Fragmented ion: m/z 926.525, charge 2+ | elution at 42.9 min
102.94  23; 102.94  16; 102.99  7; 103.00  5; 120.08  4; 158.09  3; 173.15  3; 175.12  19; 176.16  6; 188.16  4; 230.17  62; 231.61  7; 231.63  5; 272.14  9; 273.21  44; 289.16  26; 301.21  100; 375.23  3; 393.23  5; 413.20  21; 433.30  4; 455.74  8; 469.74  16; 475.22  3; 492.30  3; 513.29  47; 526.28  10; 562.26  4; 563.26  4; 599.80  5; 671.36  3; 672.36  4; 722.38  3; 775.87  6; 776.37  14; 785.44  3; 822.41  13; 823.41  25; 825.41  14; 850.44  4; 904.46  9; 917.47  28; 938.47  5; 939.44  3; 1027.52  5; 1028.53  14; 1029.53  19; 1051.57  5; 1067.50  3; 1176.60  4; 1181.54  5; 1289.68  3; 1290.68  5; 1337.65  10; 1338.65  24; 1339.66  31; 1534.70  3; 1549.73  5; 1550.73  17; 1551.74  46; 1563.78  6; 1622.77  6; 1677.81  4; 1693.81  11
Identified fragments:
ion	m/z
tag ion	230.17
b1	393.23
y2	433.30
b2	492.30
y10-NH3^2+	672.36
Peptide: [+229.1629]-YVQEGVC[+57.0215]LLQGK[+229.1629] - 90%
Formula: C77[13C]8H140N18[15N]2O23S
Calculated mass: 1851.0330 Da
Share of listed intensity explained: 9%
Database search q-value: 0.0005
Neutral mass: 1851.035 Da
Residues whose order the peaks leave open: Q3-Q10, G11-K12
Likely also present: [+229.1629]-APDGTLQDFLSGENR, 2+, precursor 924.97. Ions: y1 175.12, y2 289.16, y4 475.22, b3 513.29, y5 562.26, b5 671.36, y7 822.41, b8 1027.52

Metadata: Source organism: Oceanidesulfovibrio marinus. Sample conditions: run type: fraction series; strain: CS1; material: cells. Digestion was done with trypsin. Measured on Q Exactive Plus (HCD).